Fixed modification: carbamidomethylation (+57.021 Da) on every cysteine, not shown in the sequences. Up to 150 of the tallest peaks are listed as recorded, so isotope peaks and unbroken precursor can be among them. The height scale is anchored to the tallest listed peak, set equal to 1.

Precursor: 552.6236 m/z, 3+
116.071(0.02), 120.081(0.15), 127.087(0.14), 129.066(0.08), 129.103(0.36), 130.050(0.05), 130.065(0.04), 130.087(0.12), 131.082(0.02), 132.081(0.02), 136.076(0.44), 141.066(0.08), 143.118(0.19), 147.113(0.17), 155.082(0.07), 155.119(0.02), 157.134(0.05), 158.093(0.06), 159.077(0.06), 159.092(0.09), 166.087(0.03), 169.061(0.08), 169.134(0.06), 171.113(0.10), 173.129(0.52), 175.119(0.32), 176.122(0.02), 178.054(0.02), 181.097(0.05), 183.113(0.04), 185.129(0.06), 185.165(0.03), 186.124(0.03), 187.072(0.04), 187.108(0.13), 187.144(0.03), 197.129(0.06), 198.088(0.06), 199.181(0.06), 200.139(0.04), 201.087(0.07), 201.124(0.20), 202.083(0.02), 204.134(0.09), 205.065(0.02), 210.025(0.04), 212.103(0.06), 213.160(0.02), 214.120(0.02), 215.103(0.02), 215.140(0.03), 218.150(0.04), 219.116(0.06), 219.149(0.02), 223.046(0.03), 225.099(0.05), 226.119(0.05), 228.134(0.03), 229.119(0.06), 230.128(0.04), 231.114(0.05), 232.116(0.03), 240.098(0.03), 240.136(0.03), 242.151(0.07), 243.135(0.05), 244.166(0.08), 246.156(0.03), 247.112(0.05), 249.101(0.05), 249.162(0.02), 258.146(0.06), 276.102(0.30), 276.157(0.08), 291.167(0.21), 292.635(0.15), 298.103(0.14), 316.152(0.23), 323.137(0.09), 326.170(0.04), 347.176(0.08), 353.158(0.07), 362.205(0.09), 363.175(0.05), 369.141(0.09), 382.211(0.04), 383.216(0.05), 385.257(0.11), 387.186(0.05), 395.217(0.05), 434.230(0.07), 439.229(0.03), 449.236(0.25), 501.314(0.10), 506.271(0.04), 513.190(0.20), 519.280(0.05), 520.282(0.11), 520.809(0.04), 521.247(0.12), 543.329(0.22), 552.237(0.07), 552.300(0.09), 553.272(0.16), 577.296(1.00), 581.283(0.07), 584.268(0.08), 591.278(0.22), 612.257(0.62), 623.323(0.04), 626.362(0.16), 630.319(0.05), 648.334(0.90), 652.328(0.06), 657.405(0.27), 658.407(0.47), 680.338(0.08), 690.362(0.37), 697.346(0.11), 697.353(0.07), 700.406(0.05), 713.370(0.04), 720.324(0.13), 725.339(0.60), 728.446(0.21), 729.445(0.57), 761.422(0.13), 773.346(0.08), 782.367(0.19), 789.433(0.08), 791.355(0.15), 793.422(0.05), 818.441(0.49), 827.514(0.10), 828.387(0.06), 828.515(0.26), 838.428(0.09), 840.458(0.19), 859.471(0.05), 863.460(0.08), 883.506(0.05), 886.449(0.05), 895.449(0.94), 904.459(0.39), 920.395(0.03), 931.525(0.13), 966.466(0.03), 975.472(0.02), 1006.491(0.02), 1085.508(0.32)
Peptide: SHQCVIIGIAGASASGK - high, 99%
Mods: only the fixed ones
Chemical formula: C69H118N22O23S
Monoisotopic mass: 1654.8461 Da
Matched intensity: 37%
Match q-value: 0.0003
Neutral mass: 1654.849 Da
Annotated peaks:
129.103 → y1-H2O
130.087 → y1-NH3
147.113 → y1
186.124 → y2-H2O
187.108 → y2-NH3
204.134 → y2
225.099 → b2
242.151 → internal GIA
291.167 → y3
353.158 → b3
362.205 → y4
363.175 → b6 2+
449.236 → y5
513.190 → b4
577.296 → y7
584.268 → a5
612.257 → b5
630.319 → y8-H2O
648.334 → y8
697.346 → a6
725.339 → b6
761.422 → y9
818.441 → y10
838.428 → b7
895.449 → b8
931.525 → y11

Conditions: The specimen is from Enterobacter cloacae. The digestion used trypsin. The mass spectrometer was Q Exactive Plus. Fragments with a clear isotope pattern were recalculated as singly charged ions.